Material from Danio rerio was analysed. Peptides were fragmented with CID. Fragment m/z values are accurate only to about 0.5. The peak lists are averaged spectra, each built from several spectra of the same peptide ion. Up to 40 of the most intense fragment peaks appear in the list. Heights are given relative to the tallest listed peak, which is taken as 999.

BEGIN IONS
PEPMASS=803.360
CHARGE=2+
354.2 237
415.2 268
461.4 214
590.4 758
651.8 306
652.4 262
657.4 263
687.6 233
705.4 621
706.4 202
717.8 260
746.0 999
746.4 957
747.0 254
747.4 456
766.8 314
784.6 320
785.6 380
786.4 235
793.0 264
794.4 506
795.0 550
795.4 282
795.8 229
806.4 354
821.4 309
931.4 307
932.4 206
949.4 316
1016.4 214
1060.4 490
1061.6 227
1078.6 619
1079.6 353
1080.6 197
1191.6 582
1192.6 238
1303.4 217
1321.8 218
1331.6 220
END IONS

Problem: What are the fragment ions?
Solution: 746.0 -> y13^2+, 590.4 -> y5, 705.4 -> y6, 1078.6 -> y9, 1191.6 -> y10, 794.4 -> precursor-18^2+, 1079.6 -> y9 isotope, 949.4 -> y8, 415.2 -> b4, 657.4 -> b6, 1192.6 -> y10 isotope, 1331.6 -> b12, 1016.4 -> b9, 461.4 -> y4, 706.4 -> y6 isotope

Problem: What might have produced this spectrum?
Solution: DGIEIEEDDEDAKK [0.99]